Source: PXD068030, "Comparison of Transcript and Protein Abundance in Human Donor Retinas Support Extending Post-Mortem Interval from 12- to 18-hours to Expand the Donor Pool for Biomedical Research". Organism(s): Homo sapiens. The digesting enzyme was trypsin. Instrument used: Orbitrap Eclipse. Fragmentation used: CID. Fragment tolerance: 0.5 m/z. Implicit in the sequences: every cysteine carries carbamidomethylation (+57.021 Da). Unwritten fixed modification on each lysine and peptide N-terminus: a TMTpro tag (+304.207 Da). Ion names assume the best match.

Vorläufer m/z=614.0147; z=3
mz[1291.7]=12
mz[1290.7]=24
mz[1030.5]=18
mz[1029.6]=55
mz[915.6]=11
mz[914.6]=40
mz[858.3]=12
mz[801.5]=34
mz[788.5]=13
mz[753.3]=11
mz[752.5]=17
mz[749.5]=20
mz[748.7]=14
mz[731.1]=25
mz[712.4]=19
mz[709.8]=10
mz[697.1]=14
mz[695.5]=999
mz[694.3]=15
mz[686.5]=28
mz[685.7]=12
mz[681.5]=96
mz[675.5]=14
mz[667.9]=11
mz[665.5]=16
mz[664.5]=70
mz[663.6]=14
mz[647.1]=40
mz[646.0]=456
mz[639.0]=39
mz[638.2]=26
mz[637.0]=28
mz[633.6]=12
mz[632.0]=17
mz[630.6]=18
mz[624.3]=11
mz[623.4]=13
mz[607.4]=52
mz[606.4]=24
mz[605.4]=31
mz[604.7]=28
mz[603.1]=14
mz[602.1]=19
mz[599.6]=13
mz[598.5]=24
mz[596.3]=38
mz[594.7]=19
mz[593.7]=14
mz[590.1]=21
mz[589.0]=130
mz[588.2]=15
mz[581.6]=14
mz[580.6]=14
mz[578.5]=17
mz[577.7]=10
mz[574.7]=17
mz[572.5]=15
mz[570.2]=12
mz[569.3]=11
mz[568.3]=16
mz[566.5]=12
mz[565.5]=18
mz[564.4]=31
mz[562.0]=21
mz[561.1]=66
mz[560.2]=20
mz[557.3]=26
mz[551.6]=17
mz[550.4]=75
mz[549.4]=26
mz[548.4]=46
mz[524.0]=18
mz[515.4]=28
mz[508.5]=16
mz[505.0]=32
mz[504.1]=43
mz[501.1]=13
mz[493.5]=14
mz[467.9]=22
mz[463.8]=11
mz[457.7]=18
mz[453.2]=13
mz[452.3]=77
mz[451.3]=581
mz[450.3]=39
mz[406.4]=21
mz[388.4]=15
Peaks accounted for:
* 451.3 = y1
* 550.4 = y2
* 607.4 = y3
* 664.5 = y4
* 406.4 = y5²⁺
* 801.5 = b3
* 914.6 = b4
* 1029.6 = b5
* 515.4 = b5²⁺
* 589.0 = b6²⁺
* 1290.7 = b8
* 646.0 = b8²⁺
* 695.5 = b9²⁺
* 637.0 = b8-H2O²⁺
* 686.5 = b9-H2O²⁺
* 452.3 = y1+i
* 551.6 = y2+i
* 665.5 = y4+i
* 915.6 = b4+i
* 1030.5 = b5+i
* 1291.7 = b8+i
Possible sequences:
- WFYIDFGGVK (very strong, 99%)
Elemental formula: C79[13C]14H132N14[15N]4O20; Theoretical neutral mass: 1839.0216 Da; Precursor error: +0.3 ppm; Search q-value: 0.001; Species: Homo sapiens; Measured neutral mass: 1839.022 Da; Order not fixed by the main ion series: W1-Y3